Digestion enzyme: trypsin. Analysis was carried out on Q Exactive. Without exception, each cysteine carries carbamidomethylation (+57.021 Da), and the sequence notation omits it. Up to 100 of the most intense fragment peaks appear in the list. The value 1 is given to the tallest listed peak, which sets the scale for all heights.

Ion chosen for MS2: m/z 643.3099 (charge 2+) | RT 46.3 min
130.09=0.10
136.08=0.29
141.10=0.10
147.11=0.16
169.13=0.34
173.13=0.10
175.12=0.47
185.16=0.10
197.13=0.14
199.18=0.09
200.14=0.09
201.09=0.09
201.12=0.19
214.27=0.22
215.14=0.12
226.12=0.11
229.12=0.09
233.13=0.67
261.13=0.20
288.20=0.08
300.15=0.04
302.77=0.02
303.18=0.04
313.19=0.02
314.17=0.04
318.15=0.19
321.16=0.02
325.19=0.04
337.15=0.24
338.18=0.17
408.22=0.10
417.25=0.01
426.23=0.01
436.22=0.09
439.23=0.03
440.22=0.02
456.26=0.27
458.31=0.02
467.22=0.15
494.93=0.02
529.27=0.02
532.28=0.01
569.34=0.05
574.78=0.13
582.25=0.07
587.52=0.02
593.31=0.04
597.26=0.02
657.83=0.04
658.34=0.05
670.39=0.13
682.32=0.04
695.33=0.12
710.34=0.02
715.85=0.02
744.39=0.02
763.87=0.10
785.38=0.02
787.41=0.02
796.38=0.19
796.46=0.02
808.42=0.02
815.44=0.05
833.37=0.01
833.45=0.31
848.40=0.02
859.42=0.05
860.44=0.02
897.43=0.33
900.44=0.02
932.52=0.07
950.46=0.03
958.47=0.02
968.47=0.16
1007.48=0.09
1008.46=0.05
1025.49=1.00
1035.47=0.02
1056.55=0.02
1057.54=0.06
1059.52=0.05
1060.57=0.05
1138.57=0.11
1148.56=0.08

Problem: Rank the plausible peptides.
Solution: M(ox)IGATTLDEYR
Probability correct: 99%

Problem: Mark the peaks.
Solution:
136.08	immonium Y
175.12	y1
197.13	b2-CH4SO
201.12	LD-CO internal
215.14	TL internal
229.12	LD internal
233.13	a2
261.13	b2
318.15	b3
321.16	y2-NH3
325.19	b4-CH4SO
338.18	y2
426.23	b5-CH4SO
440.22	y7-H2O++
467.22	y3
582.25	y4
695.33	y5
796.38	y6
897.43	y7
950.46	y8-H2O
968.47	y8
1007.48	y9-H2O
1008.46	y9-NH3
1025.49	y9
1138.57	y10
Probably mixed in: EPQVYTLPPSR, 2+, precursor 643.84. Ions: y4 456.26, y5 569.34, y6 670.39, y7 833.45, y8 932.52, y9 1060.57